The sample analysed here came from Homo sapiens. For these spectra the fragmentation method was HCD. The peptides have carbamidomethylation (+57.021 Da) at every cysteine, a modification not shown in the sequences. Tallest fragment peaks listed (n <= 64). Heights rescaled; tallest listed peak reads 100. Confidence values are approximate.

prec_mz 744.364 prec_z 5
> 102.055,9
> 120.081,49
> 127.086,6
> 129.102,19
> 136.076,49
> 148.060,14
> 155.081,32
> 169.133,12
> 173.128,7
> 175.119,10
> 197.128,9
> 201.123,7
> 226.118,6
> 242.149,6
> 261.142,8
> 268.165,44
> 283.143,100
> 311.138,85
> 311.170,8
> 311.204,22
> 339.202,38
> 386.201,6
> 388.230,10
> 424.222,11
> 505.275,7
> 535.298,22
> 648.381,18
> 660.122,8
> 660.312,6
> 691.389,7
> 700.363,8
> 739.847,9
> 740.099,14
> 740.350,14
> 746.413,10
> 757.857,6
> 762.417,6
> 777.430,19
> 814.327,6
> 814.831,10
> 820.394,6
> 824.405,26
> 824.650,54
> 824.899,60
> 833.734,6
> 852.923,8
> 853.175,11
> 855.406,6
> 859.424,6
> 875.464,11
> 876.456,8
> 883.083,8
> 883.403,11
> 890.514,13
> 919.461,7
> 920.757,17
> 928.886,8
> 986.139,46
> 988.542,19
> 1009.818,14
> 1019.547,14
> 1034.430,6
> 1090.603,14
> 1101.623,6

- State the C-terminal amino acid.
  R, that is, arginine.

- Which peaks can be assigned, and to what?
  Imm-E: 102.055
Imm-F: 120.081
PG-CO internal: 127.086
Imm-Y: 136.076
PG internal: 155.081
PV-CO internal: 169.133
y1: 175.119
PV internal: 197.128
GLA internal: 242.149
LPG internal: 268.165
a2: 283.143
b2: 311.138
PVN internal: 311.170
PGLA internal: 339.202
y3: 388.230
b3: 424.222
y4: 535.298
y5: 648.381
b6: 691.389
b7: 762.417
y6: 777.430
y20+++: 833.734
y14++: 855.406
y7: 890.514
y15++: 919.461
y22+++: 920.757
y24+++: 986.139
y25+++: 1009.818
y8: 1019.547
y9: 1090.603

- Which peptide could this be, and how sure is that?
  FYLPGLAPVNFCDEEKKSDECKAEIELFVNR (0.99)

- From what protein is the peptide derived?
  Transmembrane 9 superfamily member 2 (TM9SF2, Q99805), residues 36 to 66.

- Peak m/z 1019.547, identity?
  That peak, m/z 1019.547, is y8: the last 8 residues (EIELFVNR), charge 1+.

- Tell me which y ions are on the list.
  y1, y3, y4, y5, y6, y7, y8, y9, y14, y15, y20, y22, y24 and y25.

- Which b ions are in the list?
  b2, b3, b6 and b7.